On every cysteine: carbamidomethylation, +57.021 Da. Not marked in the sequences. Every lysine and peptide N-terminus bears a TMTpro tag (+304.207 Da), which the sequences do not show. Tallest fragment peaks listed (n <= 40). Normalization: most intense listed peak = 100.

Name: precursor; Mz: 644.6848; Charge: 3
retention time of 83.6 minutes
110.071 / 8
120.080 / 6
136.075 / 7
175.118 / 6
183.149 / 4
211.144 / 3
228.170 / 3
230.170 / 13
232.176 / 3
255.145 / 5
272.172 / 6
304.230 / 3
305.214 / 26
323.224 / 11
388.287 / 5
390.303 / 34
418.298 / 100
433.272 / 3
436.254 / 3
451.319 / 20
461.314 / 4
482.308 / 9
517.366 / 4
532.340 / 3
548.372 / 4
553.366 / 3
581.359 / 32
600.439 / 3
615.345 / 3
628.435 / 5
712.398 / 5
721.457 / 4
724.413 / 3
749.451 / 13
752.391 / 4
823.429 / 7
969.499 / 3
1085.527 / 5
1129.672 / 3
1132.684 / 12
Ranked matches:
  LYPAVDEQETPLPR, probability 99%
Modified residues: only the fixed ones
Formula: C81[13C]7H139N19[15N]2O27
Intensity explained: 67%
Backbone bonds with an ion: 8 of 13
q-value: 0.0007
Protein: Ran-binding protein 9 (Ranbp9, P69566)
Protein positions: 79-92
Protein's organism: Mus musculus
Order taken from the database: P3-A4, V5-D6, E7-Q8, E9-T10, P11-L12
Assigned peaks: immonium Y at 136.075 | y1 at 175.118 | int(PL-CO) at 183.149 | int(PL) at 211.144 | y2-NH3 at 255.145 | y2 at 272.172 | tag ion at 305.214 | a1 at 390.303 | b1 at 418.298 | y4 at 482.308 | a2 at 553.366 | b2 at 581.359 | y6 at 712.398 | a4 at 721.457 | b4 at 749.451 | y7-NH3 at 823.429 | y8 at 969.499

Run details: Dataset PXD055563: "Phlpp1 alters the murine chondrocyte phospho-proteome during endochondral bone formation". This sample is of Mus musculus origin. Sample conditions: material: chondrocytes; extract: total protein (unenriched); fraction: 11. The protease used was trypsin. Instrument used: Orbitrap Fusion Lumos.